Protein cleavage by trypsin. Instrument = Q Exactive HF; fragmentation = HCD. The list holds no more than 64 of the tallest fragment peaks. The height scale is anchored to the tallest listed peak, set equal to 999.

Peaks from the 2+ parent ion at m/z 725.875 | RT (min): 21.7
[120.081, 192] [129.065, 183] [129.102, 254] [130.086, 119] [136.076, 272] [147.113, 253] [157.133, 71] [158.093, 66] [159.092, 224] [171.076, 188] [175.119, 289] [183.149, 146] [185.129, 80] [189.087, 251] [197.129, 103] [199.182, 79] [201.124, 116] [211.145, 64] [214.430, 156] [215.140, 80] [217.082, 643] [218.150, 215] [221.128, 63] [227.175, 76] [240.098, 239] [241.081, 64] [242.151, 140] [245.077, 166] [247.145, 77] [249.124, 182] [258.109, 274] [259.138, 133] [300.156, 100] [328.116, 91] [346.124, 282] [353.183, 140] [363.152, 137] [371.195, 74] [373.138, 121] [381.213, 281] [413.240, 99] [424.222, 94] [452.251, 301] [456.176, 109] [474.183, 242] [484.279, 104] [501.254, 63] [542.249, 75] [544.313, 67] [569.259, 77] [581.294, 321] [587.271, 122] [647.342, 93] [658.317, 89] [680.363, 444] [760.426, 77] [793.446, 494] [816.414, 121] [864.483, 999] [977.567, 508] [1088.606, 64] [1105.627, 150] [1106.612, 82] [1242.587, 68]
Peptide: TDEQLALVEAYAK
Chance of being right: 99%
Modified residues: none | Molecular formula: C64H103N15O23 | Calculated monoisotopic mass: 1449.7351 Da | Intensity explained: 71% | Bond coverage: 11 of 12 | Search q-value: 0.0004 | Order not shown by the fragments: T1-D2
Ions assigned: {"y(1)-H2O": 129.102, "y(1)-NH3": 130.086, "imm. Y": 136.076, "y(1)": 147.113, "LA-CO internal": 157.133, "LA internal": 185.129, "a(2)": 189.087, "y(2)-NH3": 201.124, "b(2)": 217.082, "y(2)": 218.150, "EQ-H2O internal": 240.098, "QL internal": 242.151, "DE internal": 245.077, "EQ internal": 258.109, "VEA internal": 300.156, "b(3)-H2O": 328.116, "b(3)": 346.124, "EQL-H2O internal": 353.183, "EQL internal": 371.195, "DEQ internal": 373.138, "y(3)": 381.213, "ALVE internal": 413.240, "y(4)": 452.251, "b(4)-H2O": 456.176, "b(4)": 474.183, "y(10)-H2O²⁺": 544.313, "b(5)-H2O": 569.259, "y(5)": 581.294, "b(5)": 587.271, "y(6)": 680.363, "y(7)": 793.446, "y(8)": 864.483, "y(9)": 977.567, "y(10)-NH3": 1088.606, "y(10)": 1105.627}